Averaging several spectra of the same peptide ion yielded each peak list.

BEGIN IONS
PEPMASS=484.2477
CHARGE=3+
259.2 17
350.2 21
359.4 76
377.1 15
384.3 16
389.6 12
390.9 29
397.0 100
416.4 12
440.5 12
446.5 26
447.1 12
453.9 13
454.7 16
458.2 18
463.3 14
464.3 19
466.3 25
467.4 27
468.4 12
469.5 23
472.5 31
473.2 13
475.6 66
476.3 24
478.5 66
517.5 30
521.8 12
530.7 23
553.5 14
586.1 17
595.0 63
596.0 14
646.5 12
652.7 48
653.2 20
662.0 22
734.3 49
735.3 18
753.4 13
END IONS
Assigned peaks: y10^3+ (397.0); y6^2+ (359.4); parent-H2O^3+ (478.5); y10^2+ (595.0); b6 (734.3); y4 (517.5); b11^2+ (653.2); b6 M+1 (735.3); y3 (416.4); y5 (646.5)
Ranking: {"FDERADAETLRK": 0.99}
Calculated mass: 1449.7212 Da
Matched intensity: 42%
Bond coverage: 6 of 11
Source protein: Annexin A5 (ANXA5, P08758)
Position in protein: 15-26

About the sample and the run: The origin of the sample is Homo sapiens. Fragmentation type: CID. Fragments were measured at unit resolution, so match them within 0.5 m/z.